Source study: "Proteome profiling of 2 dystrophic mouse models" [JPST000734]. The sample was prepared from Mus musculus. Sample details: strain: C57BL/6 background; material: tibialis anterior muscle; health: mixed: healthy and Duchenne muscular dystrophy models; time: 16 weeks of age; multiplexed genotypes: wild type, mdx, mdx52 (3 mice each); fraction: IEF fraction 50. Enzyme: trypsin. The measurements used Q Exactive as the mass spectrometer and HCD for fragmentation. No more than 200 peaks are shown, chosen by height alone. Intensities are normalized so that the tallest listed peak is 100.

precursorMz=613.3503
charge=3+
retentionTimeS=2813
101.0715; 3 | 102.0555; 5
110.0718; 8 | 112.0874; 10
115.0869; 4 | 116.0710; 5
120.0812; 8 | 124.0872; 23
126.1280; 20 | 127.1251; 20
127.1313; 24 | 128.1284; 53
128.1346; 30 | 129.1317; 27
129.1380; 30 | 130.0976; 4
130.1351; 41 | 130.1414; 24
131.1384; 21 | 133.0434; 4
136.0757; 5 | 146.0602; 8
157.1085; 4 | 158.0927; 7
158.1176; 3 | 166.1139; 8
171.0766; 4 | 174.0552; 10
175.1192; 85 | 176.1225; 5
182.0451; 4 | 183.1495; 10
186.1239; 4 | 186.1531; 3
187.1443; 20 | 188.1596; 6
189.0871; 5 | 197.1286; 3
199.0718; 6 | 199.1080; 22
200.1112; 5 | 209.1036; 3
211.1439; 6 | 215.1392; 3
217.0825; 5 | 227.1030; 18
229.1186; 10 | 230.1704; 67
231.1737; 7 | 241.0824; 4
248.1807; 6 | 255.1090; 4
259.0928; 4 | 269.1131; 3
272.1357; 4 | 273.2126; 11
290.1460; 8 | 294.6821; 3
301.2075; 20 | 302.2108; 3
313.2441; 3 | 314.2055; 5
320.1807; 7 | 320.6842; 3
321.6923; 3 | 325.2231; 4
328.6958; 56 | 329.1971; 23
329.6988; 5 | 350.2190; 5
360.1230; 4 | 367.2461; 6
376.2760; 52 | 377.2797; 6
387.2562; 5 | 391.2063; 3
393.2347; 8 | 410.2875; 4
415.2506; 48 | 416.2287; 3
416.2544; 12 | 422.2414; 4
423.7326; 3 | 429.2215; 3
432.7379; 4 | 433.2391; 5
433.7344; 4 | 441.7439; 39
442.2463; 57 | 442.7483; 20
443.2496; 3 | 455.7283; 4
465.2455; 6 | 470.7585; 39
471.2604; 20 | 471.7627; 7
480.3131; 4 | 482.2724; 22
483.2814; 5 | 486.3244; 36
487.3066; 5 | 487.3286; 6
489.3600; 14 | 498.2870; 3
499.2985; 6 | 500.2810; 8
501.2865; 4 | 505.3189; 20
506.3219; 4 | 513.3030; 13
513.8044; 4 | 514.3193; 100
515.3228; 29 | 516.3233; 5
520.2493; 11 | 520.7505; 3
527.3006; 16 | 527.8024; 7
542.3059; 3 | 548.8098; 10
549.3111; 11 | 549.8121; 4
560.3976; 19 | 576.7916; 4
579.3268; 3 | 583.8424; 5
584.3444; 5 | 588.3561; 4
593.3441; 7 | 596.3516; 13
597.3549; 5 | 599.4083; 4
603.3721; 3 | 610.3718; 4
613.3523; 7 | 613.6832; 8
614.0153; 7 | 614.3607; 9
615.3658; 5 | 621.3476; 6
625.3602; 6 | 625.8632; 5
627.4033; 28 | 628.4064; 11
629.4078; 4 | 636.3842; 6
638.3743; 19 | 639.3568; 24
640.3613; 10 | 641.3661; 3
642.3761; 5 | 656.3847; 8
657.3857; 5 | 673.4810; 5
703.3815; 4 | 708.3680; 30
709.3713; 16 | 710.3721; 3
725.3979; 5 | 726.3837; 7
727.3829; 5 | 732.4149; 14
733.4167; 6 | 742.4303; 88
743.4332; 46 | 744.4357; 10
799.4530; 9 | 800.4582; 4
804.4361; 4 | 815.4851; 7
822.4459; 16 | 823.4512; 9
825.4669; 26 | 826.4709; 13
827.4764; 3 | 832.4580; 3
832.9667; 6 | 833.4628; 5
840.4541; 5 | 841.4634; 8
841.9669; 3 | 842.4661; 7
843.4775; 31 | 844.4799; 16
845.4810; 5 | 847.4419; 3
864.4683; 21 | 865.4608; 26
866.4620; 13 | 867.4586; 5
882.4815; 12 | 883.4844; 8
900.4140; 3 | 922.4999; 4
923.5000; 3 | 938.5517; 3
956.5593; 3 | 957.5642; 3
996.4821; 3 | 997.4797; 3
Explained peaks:
* 175.1192 = y1
* 290.1460 = y2
* 656.3847 = y5
* 328.6958 = y5^2
* 882.4815 = y7
* 441.7439 = y7^2
* 498.2870 = y8^2
* 548.8098 = y9^2
* 442.2463 = y11^3
* 301.2075 = b1
* 415.2506 = b2
* 514.3193 = b3
* 627.4033 = b4
* 742.4303 = b5
* 843.4775 = b6
* 956.5593 = b7
* 832.4580 = b13^2
* 157.1085 = y1-H2O
* 158.0927 = y1-NH3
* 272.1357 = y2-H2O
* 429.2215 = y3-NH3
* 542.3059 = y4-NH3
* 638.3743 = y5-H2O
* 639.3568 = y5-NH3
* 320.1807 = y5-NH3^2
* 864.4683 = y7-H2O
* 865.4608 = y7-NH3
* 432.7379 = y7-H2O^2
* 610.3718 = b4-NH3
* 725.3979 = b5-NH3
* 825.4669 = b6-H2O
* 938.5517 = b7-H2O
* 273.2126 = a1
* 387.2562 = a2
* 486.3244 = a3
* 599.4083 = a4
* 815.4851 = a6
* 613.3523 = prec^3
* 183.1495 = IP-CO internal
* 187.1443 = TI-CO internal
* 189.0871 = DT-CO internal
* 197.1286 = TI-H2O internal
* 199.0718 = DT-H2O internal
* 199.1080 = PE-CO internal
* 211.1439 = IP internal
* 215.1392 = TI internal
* 217.0825 = DT internal
* 227.1030 = PE internal
* 229.1186 = ID internal
* 367.2461 = PLR internal
* 443.2496 = IDTI internal
* 482.2724 = PLRD internal
* 593.3441 = PEPLR internal
* 708.3680 = PEPLRD internal
* 102.0555 = immonium E
* 112.0874 = immonium R-NH3
* 230.1704 = intact tag
* 126.1280 = reporter ion
* 127.1251 = reporter ion
* 127.1313 = reporter ion
* 128.1284 = reporter ion
* 128.1346 = reporter ion
* 129.1317 = reporter ion
* 129.1380 = reporter ion
* 130.1351 = reporter ion
* 130.1414 = reporter ion
* 131.1384 = reporter ion
* 176.1225 = y1 iso1
* 200.1112 = PE-CO internal iso1
* 231.1737 = intact tag iso1
* 302.2108 = b1 iso1
* 320.6842 = y5-NH3^2 iso1
* 329.1971 = y5^2 iso1
* 329.6988 = y5^2 iso2
* 416.2544 = b2 iso1
* 487.3286 = a3 iso1
* 515.3228 = b3 iso1
* 516.3233 = b3 iso2
* 549.3111 = y9^2 iso1
* 549.8121 = y9^2 iso2
* 613.6832 = prec^3 iso1
* 614.0153 = prec^3 iso2
* 628.4064 = b4 iso1
* 629.4078 = b4 iso2
* 640.3613 = y5-NH3 iso1
* 641.3661 = y5-NH3 iso2
* 657.3857 = y5 iso1
* 709.3713 = PEPLRD internal iso1
* 710.3721 = PEPLRD internal iso2
* 743.4332 = b5 iso1
* 744.4357 = b5 iso2
* 826.4709 = b6-H2O iso1
* 827.4764 = b6-H2O iso2
* 832.9667 = b13^2 iso1
* 833.4628 = b13^2 iso2
* 844.4799 = b6 iso1
* 845.4810 = b6 iso2
* 866.4620 = y7-NH3 iso1
* 867.4586 = y7-NH3 iso2
* 883.4844 = y7 iso1
* 957.5642 = b7 iso1
Suggested sequence: (+229.16)-ANVIDTIPEPLRDR [99%]
Modified residues: a TMT 6/10/11-plex tag on the N-terminus
Intensity explained: 71%
Cleavages seen: 10 of 13
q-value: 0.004
Neutral mass: 1837.029 Da
Cleavage: one end was not made by the enzyme
Stretches of unproven order: P8-E9, P10-R12